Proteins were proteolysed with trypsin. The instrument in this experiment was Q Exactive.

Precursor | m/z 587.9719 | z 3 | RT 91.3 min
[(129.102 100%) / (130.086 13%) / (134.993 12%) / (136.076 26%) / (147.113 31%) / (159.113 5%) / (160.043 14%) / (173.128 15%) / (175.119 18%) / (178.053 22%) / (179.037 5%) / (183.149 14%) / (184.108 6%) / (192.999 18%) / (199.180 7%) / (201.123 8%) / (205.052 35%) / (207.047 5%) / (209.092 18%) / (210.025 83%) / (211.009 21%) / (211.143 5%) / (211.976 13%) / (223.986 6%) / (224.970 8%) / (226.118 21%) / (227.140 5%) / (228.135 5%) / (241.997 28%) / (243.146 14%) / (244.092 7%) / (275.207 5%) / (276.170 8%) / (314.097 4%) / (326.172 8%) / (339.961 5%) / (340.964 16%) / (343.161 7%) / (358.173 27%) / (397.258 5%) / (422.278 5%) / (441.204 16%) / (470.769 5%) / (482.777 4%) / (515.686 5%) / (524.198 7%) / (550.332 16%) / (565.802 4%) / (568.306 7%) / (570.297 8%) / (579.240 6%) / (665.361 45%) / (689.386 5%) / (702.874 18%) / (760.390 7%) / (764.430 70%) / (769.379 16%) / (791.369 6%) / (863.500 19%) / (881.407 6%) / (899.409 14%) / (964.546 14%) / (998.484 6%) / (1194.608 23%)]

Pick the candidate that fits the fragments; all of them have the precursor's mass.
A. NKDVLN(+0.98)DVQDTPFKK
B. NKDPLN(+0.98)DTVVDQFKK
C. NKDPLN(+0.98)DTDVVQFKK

Answer: B
Matched b and y fragment ions: 7 for A, 17 for B and 14 for C.

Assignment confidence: 95%
Explained peaks: y_1+ (147.11) | y_2+ (275.21) | y_3+ (422.28) | y_4+ (550.33) | y_5+ (665.36) | y_6+ (764.43) | y_7+ (863.50) | y_8+ (964.55) | y_8++ (482.78) | y_10+ (1194.61) | y_12++ (702.87) | y_13++ (760.39) | b_2+ (243.15) | b_3+ (358.17) | b_5+ (568.31) | b_8+ (899.41) | b_9+ (998.48) | y_1-H2O+ (129.10) | y_1-NH3+ (130.09) | b_2-NH3+ (226.12) | b_8-H2O+ (881.41) | b_8-H2O++ (441.20) | int(DPL) (326.17) | int(VDQ) (343.16)